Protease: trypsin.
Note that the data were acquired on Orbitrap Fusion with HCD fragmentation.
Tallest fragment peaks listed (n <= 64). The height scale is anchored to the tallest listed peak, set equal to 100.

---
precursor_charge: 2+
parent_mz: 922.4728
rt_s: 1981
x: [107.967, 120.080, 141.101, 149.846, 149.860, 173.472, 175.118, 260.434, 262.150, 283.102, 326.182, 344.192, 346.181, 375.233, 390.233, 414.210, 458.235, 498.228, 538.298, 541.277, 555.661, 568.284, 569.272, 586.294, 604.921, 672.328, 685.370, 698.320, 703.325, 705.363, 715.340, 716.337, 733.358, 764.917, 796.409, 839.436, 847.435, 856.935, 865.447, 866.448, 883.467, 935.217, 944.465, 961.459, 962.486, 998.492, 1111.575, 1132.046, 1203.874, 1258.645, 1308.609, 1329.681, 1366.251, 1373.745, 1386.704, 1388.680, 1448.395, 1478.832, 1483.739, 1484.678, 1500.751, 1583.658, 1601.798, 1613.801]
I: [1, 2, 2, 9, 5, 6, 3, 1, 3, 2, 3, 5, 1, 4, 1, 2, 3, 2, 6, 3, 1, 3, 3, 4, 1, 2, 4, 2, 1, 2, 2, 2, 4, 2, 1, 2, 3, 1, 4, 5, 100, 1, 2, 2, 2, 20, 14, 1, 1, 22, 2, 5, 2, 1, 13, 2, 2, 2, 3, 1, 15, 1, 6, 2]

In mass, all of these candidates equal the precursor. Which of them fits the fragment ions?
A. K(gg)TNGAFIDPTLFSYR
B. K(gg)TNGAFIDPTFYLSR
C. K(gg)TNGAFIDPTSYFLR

B, sequence K(gg)TNGAFIDPTFYLSR.

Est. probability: 99%
Fragment ions: 883.467: y7; 1258.645: y10; 998.492: y8; 1500.751: y13; 1111.575: y9; 1386.704: y12; 1601.798: y14; 538.298: y4; 1329.681: y11; 344.192: b2; 866.448: y7-NH3; 865.447: y7-H2O; 586.294: b5; 733.358: b6; 375.233: y3; 685.370: y5; 568.284: b5-H2O; 458.235: b3; 262.150: y2; 569.272: b5-NH3; 326.182: b2-H2O; 175.118: y1; 498.228: b4-NH3; 716.337: b6-NH3; 120.080: immonium F; 705.363: a6; 961.459: b8